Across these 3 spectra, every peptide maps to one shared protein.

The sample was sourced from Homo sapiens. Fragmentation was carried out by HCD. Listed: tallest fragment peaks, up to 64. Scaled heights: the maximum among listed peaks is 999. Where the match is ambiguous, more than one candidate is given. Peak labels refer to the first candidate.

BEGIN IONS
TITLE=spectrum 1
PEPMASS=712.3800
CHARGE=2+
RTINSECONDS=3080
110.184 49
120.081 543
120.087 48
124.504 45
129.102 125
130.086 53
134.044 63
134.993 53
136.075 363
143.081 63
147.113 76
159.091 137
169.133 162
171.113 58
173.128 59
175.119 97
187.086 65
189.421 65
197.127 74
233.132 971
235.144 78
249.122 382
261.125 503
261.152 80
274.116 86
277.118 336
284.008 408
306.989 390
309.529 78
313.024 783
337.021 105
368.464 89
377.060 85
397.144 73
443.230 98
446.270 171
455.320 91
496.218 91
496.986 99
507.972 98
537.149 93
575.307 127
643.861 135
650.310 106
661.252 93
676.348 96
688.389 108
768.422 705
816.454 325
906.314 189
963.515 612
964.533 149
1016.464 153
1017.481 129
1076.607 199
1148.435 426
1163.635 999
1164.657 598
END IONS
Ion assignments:
- 120.081: immonium F
- 175.119: y(1)
- 197.127: b(2)-CH4SO
- 233.132: a(2)
- 261.125: b(2)
- 443.230: b(4)-H2O
- 446.270: y(4)
- 575.307: y(5)
- 688.389: y(6)
- 816.454: y(7)
- 963.515: y(8)
- 1076.607: y(9)
- 1163.635: y(10)
Possible identities:
  M(ox)ISLFQIESLAR [0.90]

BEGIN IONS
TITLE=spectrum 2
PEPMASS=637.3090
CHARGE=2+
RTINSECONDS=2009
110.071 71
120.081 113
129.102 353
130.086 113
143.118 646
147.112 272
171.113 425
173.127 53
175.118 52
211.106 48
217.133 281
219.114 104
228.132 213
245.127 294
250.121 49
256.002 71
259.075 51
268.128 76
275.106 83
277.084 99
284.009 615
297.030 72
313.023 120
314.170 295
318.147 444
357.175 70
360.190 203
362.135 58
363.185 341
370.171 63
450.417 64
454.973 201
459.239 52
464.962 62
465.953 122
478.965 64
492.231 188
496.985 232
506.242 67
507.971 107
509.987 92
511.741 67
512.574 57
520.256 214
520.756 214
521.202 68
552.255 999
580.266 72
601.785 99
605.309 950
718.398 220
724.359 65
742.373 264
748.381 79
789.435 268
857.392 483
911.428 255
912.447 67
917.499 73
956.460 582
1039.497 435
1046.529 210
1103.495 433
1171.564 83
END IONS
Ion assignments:
- 110.071: immonium H
- 129.102: y(1)-H2O
- 130.086: y(1)-NH3
- 143.118: a(2)
- 147.112: y(1)
- 171.113: b(2)
- 318.147: b(3)
- 362.135: int(M(ox)VD)
- 363.185: y(3)
- 492.231: y(4)
- 520.256: y(9)-CH4SO^2
- 520.756: y(9)-CH4SO^2 M+1
- 552.255: y(9)^2
- 601.785: y(10)^2
- 605.309: y(5)
- 724.359: y(6)-H2O
- 742.373: y(6)
- 857.392: y(7)
- 911.428: b(8)
- 956.460: y(8)
- 1039.497: y(9)-CH4SO
- 1103.495: y(9)
Possible identities:
  AVM(ox)VDHLESEK [0.99]

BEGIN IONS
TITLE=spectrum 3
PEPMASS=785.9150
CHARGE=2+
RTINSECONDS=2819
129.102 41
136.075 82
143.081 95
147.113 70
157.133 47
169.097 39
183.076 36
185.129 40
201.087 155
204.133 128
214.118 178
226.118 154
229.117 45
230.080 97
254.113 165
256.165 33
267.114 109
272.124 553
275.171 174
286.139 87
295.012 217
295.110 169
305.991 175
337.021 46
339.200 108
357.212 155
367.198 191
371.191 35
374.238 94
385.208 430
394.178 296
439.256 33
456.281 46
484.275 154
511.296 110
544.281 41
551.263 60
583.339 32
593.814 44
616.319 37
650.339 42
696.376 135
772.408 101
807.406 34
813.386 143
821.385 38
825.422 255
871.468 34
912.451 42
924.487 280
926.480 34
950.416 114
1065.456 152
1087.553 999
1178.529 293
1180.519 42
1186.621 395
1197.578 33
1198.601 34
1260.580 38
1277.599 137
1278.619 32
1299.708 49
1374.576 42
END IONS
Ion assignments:
- 129.102: y(1)-H2O
- 136.075: immonium Y
- 143.081: int(AA)
- 147.113: y(1)
- 157.133: int(AL-CO)
- 183.076: b(2)-H2O
- 185.129: int(AL)
- 201.087: b(2)
- 204.133: y(2)
- 229.117: int(VE)
- 254.113: b(3)-H2O
- 256.165: int(AAL)
- 272.124: b(3)
- 275.171: y(3)
- 357.212: y(4)-NH3
- 367.198: b(4)-H2O
- 374.238: y(4)
- 385.208: b(4)
- 456.281: a(5)
- 484.275: b(5)
- 511.296: y(5)
- 544.281: y(10)^2
- 593.814: y(11)^2
- 696.376: y(7)
- 807.406: y(8)-H2O
- 825.422: y(8)
- 924.487: y(9)
- 1087.553: y(10)
- 1186.621: y(11)
- 1197.578: b(11)
- 1299.708: y(12)
Possible identities:
  EAALVYVENAHVAGK [0.99]

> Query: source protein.
Cytoskeleton-associated protein 5 (CKAP5, Q14008).